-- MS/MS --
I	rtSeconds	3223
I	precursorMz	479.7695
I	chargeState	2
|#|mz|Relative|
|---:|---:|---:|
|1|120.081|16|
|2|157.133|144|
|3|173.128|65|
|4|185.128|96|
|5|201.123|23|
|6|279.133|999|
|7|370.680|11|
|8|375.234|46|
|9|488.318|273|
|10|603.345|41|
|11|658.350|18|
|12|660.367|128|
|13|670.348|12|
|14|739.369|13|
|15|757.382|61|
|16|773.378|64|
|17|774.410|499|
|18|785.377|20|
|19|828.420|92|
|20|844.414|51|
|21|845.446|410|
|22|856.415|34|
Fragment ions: y3 +RSL at 375.23, y4 +I at 488.32, y5 +D at 603.35, y6 +G at 660.37, y7 +N at 774.41, y8 +A at 845.45, b2 +IA at 185.13, y2-H2O at 201.12, y7-NH3 at 757.38, y8-NH3 at 828.42, a2 at 157.13
Shortlist:
  IANGDIRSL, very strong, 98%
Modified residues: none | Theoretical neutral mass: 957.5243 Da | Share of listed intensity explained: 58% | Cleavages seen: 6 of 8 | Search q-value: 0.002 | Species: Homo sapiens | Residues the ladder does not order: R7-L9

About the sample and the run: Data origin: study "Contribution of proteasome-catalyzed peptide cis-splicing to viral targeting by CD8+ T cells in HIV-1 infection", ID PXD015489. Origin (species): Homo sapiens. No protease was used to prepare these peptides. The spectra were recorded on Orbitrap Fusion Lumos.